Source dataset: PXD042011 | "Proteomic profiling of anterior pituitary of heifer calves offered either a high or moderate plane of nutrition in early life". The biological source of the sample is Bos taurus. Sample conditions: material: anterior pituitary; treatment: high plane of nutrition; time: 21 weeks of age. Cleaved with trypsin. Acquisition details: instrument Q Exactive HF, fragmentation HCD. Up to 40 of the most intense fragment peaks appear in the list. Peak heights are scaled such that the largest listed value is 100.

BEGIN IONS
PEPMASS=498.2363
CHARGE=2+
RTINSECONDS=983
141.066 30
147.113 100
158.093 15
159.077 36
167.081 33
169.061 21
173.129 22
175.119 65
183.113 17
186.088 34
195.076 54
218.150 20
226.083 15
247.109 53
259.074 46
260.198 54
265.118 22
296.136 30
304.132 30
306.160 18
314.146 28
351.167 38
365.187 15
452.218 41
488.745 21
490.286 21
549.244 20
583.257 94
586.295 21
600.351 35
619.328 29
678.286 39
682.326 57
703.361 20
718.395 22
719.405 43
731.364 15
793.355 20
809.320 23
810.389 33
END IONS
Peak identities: 147.113: y1+ | 158.093: a2+ | 169.061: b2-NH3+ | 186.088: b2+ | 296.136: b3-H2O+ | 314.146: b3+ | 365.187: y3+ | 452.218: y4+ | 583.257: y5+ | 682.326: y6+ | 793.355: y7-NH3+ | 810.389: y7+
Potential peptides:
- ANQVMSSMK (confidence 99%)
Modified residues: none; Calculated mass: 994.4576 Da; Error: +0.5 ppm; Explained intensity: 36%; Residues whose order the peaks leave open: A1-N2, S7-M8